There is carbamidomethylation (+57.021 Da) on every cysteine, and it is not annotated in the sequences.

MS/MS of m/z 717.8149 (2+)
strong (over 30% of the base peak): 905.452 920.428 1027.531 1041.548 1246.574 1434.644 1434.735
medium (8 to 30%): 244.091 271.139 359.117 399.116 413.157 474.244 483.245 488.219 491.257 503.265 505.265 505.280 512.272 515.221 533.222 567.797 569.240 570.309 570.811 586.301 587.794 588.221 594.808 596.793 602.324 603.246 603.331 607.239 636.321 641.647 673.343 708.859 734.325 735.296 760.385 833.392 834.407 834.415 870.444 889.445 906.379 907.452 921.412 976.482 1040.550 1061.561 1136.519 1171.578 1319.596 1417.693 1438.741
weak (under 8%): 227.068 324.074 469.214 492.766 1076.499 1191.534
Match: NEDGVSVN[+0.9840]EDDLK - fair
Peak identities: 734.325: y6; 833.392: y7; 920.428: y8; 1076.499: y10; 1191.534: y11; 244.091: b2; 359.117: b3; 227.068: b2-NH3; 399.116: b4-NH3

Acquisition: Species sampled: Caulobacter vibrioides NA1000. Conditions of this sample: strain: NA1000; material: whole cells. Digest: trypsin. The instrument in this experiment was timsTOF Pro.